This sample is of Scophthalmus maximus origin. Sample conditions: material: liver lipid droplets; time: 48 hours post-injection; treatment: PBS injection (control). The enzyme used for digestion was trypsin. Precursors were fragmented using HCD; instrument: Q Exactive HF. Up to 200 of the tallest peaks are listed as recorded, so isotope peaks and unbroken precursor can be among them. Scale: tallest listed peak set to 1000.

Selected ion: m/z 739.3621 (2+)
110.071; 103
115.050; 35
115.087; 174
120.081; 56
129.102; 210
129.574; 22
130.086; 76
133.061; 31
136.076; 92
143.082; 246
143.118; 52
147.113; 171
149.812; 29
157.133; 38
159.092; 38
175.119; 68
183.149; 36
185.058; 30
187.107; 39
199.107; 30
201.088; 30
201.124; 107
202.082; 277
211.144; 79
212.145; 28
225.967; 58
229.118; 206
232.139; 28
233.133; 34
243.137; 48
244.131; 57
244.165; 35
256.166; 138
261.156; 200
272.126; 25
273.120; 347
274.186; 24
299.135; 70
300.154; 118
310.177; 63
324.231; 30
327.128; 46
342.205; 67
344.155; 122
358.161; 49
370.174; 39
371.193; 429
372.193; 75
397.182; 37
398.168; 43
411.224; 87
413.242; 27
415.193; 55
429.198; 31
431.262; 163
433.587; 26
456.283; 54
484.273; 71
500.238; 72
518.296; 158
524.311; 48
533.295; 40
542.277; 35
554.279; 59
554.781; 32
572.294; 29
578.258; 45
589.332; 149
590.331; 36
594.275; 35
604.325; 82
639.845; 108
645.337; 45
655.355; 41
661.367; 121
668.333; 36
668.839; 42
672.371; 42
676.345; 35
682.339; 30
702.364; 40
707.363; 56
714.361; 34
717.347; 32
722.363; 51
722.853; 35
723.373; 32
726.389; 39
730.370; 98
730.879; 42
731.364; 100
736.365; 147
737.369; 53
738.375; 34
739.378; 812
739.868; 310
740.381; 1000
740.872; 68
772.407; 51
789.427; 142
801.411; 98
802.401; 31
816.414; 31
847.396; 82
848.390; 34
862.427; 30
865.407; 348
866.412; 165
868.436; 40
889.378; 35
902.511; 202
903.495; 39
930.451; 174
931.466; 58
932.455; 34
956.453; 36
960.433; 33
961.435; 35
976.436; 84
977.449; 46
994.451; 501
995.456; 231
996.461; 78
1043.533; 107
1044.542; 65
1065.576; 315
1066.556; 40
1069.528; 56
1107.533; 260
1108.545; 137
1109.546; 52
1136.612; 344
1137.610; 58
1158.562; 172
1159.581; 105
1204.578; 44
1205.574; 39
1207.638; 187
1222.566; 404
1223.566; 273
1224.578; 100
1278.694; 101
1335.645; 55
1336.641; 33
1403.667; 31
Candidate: AAIDLEEM(ox)ASGLNK, secure, 99%
Modifications: oxidation on M8; Bond coverage: 11 of 13; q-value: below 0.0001
Assignments:
- 115.09: a2
- 129.10: y1-H2O
- 130.09: y1-NH3
- 143.08: b2
- 147.11: y1
- 244.13: y2-NH3
- 256.17: b3
- 261.16: y2
- 300.15: internal AID
- 342.21: internal IDL
- 358.16: internal DLE
- 371.19: b4
- 372.19: b4 isotope
- 413.24: internal AIDL
- 431.26: y4
- 456.28: a5
- 484.27: b5
- 518.30: y5
- 554.28: y10^2+
- 554.78: y10^2+ isotope
- 589.33: y6
- 590.33: y6 isotope
- 668.33: y12^2+
- 668.84: y12^2+ isotope
- 672.37: y7-CH4SO
- 707.36: precursor-CH4SO^2+
- 730.37: precursor-H2O^2+
- 736.37: y7
- 737.37: y7 isotope
- 738.38: y7 2nd isotope
- 801.41: y8-CH4SO
- 847.40: y8-H2O
- 865.41: y8
- 866.41: y8 isotope
- 930.45: y9-CH4SO
- 960.43: b9
- 961.44: b9 isotope
- 976.44: y9-H2O
- 994.45: y9
- 995.46: y9 isotope
- 996.46: y9 2nd isotope
- 1043.53: y10-CH4SO
- 1044.54: y10-CH4SO isotope
- 1107.53: y10
- 1108.55: y10 isotope
- 1109.55: y10 2nd isotope
- 1158.56: y11-CH4SO
- 1222.57: y11
- 1223.57: y11 isotope
- 1224.58: y11 2nd isotope
- 1335.65: y12
- 1336.64: y12 isotope